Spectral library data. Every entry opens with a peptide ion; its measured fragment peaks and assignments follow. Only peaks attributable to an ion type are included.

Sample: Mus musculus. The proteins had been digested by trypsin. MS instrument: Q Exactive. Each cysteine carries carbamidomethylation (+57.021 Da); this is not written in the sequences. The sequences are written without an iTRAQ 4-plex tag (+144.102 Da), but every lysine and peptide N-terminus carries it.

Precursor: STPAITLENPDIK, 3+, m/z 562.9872
-----
[102.055]=68 imm. E
[145.108]=216 intact tag
[187.144]=146 internal IT-CO
[213.087]=125 internal PD
[215.139]=120 internal IT
[232.141]=109 b1
[243.134]=70 internal LE
[291.215]=893 y1
[308.693]=240 y4(2+)
[333.189]=204 b2
[404.299]=1000 y2
[473.284]=70 a4
[501.279]=881 b4
[519.328]=234 y3
[586.369]=103 a5
[598.369]=55 y4-H2O
[614.363]=546 b5
[616.379]=702 y4
[697.401]=699 b6-H2O
[715.412]=278 b6
[730.422]=130 y5
[810.486]=54 b7-H2O
[828.497]=58 b7
[859.464]=64 y6
[957.538]=65 b8
-----
Certainty: 0.99

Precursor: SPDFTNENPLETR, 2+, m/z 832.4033
-----
[145.108]=1000 intact tag
[158.092]=133 y1-NH3
[175.119]=617 y1
[183.149]=150 internal PL-CO
[185.092]=93 internal PD-CO
[204.145]=506 a1
[211.144]=108 internal PL
[213.087]=281 internal PD
[232.141]=565 b1
[244.093]=95 internal NE
[259.140]=157 y2-NH3
[276.166]=818 y2
[340.186]=155 internal PLE
[360.156]=100 internal PDF
[444.221]=500 b3
[591.290]=91 b4
[598.320]=186 y5-NH3
[615.347]=437 y5
[704.289]=84 internal PDFTNE
[712.363]=195 y6-NH3
[729.390]=358 y6
[806.383]=72 b6
[858.432]=120 y7
[955.448]=73 y8-NH3
[972.474]=197 y8
[1049.466]=91 b8
[1073.522]=225 y9
[1220.591]=488 y10
[1335.617]=125 y11
[1432.669]=416 y12
-----
Certainty: 0.99